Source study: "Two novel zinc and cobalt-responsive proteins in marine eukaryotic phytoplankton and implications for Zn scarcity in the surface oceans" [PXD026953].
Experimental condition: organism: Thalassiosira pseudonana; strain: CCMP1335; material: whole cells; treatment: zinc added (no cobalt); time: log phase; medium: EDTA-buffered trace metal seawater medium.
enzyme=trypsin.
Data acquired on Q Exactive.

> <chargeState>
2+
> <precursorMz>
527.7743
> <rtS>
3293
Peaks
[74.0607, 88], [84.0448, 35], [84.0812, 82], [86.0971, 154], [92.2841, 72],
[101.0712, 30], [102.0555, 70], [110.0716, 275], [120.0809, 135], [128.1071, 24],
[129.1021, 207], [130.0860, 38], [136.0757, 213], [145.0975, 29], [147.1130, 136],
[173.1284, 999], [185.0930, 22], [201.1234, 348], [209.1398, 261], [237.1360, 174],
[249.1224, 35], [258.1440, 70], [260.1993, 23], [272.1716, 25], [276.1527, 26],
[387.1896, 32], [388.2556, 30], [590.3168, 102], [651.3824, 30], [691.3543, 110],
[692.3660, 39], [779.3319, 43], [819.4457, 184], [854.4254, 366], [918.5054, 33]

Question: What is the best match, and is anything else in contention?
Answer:
1) TVYTSDGALK 99%

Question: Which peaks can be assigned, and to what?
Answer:
  173.1284 a2
  854.4254 y8
  201.1234 b2
  136.0757 imm. Y
  129.1021 y1-18
  86.0971 imm. L/I
  147.1130 y1
  590.3168 y6
  74.0607 a1
  84.0812 imm. K-17
  130.0860 y1-17
  388.2556 y4
  260.1993 y2